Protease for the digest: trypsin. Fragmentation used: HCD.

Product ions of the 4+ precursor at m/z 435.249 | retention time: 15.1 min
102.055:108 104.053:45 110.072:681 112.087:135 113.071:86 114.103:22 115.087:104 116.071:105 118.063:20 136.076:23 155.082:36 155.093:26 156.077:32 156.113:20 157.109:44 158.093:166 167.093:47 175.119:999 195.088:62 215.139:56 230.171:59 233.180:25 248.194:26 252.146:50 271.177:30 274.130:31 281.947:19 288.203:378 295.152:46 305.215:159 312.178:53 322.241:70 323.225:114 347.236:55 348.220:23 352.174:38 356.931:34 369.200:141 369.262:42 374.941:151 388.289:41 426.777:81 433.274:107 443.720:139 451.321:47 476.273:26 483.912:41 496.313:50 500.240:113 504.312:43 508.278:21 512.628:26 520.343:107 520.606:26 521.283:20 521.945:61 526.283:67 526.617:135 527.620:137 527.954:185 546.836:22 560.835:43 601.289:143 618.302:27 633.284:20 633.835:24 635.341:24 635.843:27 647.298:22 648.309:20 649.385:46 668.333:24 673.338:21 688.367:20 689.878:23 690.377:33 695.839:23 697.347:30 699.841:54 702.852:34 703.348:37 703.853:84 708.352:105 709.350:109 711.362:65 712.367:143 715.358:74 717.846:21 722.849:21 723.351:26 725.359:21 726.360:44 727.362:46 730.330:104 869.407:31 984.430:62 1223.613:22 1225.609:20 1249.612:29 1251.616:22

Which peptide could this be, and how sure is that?
(tmtpro)-K(tmtpro)DRETMGHR (prob. 0.99)

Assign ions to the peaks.
y1 = 175.119; y2 = 312.178; y3 = 369.200; y4 = 500.240; y5 = 601.289; y6 = 730.330; y7(2+) = 443.720; b1(2+) = 369.262; b2(2+) = 426.777; b7(3+) = 476.273; y1-H2O = 157.109; y1-NH3 = 158.093; y2-NH3 = 295.152; y3-NH3 = 352.174; y7-NH3 = 869.407; y8-NH3 = 984.430; b3-NH3(2+) = 496.313; b4-NH3(2+) = 560.835; imm E = 102.055; imm M = 104.053; imm H = 110.072; imm R-NH3 = 112.087; cleaved tag = 305.215

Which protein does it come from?
Heterogeneous nuclear ribonucleoprotein H (HNRNPH1, P31943, Homo sapiens), residues 73 to 81; it is shared, with other genes numbering 1.